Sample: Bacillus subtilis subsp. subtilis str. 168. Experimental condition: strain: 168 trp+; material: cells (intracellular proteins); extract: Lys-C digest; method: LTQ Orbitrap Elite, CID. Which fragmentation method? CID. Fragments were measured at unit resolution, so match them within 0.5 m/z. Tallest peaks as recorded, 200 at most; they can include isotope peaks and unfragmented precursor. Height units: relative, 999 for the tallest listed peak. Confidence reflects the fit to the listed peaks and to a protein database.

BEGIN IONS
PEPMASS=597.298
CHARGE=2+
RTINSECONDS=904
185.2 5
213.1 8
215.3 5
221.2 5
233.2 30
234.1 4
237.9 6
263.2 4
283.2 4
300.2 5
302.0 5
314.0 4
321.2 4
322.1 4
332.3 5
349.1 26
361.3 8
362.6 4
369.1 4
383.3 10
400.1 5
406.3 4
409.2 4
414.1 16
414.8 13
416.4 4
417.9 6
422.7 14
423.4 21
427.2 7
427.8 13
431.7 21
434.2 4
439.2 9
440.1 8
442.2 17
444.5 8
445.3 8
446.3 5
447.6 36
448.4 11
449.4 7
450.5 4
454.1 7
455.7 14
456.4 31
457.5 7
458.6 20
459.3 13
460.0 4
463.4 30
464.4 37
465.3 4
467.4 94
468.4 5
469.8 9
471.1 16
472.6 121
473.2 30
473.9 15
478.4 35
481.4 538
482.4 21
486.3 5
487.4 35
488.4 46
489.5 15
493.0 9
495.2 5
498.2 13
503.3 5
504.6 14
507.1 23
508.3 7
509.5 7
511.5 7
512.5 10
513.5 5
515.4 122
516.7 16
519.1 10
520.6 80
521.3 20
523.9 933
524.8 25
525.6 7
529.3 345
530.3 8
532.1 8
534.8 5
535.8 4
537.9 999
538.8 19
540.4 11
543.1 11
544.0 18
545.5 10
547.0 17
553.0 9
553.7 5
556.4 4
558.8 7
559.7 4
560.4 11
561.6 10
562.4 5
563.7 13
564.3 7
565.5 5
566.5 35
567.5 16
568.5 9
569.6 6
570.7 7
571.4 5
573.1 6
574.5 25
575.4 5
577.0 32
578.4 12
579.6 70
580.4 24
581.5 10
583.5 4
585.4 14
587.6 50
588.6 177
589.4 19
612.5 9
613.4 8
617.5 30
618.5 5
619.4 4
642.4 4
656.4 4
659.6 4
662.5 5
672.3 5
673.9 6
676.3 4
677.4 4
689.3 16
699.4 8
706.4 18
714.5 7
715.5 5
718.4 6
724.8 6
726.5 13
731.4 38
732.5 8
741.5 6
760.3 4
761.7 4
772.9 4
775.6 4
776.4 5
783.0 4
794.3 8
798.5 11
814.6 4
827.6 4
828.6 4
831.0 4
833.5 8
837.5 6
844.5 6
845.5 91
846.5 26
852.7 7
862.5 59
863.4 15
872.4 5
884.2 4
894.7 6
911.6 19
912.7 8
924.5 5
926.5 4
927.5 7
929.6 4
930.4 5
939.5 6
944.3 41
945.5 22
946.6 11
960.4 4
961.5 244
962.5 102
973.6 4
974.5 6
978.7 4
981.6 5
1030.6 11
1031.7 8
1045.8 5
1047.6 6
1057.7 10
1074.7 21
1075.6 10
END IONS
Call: YGQNNERVIT, 0.99
Modifications: none
Share of listed intensity explained: 42%
Bonds covered: 8 of 9
From protein: Small ribosomal subunit protein uS8 (rpsH, P12879)
Protein's organism: Bacillus subtilis
Observed mass: 1192.581 Da
Termini: one end was not made by the enzyme
Order not fixed by the main ion series: Y1-G2
Annotation: 233.2 (y2), 349.1 (b3), 481.4 (b8++), 487.4 (y8++), 488.4 (y4), 489.5 (y4 13C), 537.9 (b9++), 588.6 (parent-H2O++), 617.5 (y5), 618.5 (y5 13C), 731.4 (y6), 732.5 (y6 13C), 845.5 (y7), 846.5 (y7 13C), 862.5 (b7), 863.4 (b7 13C), 961.5 (b8), 962.5 (b8 13C), 1074.7 (b9), 1075.6 (b9 13C)